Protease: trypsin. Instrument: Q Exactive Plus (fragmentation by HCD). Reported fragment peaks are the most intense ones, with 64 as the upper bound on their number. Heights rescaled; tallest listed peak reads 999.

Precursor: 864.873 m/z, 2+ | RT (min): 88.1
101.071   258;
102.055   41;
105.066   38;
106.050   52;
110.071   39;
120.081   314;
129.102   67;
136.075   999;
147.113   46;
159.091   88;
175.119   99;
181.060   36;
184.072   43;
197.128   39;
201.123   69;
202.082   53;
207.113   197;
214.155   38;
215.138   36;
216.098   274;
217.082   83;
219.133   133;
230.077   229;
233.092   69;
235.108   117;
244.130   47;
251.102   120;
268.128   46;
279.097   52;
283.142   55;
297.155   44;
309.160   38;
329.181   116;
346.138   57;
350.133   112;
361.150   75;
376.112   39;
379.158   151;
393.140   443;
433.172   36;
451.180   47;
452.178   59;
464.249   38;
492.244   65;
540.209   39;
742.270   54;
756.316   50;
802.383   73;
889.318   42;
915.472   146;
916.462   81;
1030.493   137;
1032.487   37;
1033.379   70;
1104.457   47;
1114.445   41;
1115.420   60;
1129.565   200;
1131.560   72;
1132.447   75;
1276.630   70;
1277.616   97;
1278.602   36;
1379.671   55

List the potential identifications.
NDYFSDFSGVYSQIS, 0.99

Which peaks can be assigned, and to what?
101.071: imm Q
106.050: y(1)
120.081: imm F
136.075: imm Y
201.123: y(2)-H2O
202.082: a(2)
207.113: int(FS-CO)
216.098: int(SQ)
219.133: y(2)
230.077: b(2)
233.092: int(YS-H2O)
235.108: int(FS)
244.130: int(SGV)
251.102: int(YS)
279.097: int(DY)
329.181: y(3)-H2O
350.133: int(FSD)
361.150: int(YSQ-H2O)
376.112: b(3)-NH3
379.158: int(YSQ)
393.140: b(3)
492.244: int(YSQI)
540.209: b(4)
742.270: b(6)
1033.379: b(9)
1104.457: a(10)
1114.445: b(10)-H2O
1115.420: b(10)-NH3
1132.447: b(10)

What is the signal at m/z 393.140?
The annotation at m/z 393.140 is b(3), which stands for the first 3 residues (NDY), charge 1+.

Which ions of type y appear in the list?
y1 and y2.

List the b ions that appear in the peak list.
b2, b3, b4, b6, b9 and b10.

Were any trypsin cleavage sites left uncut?
No site was missed.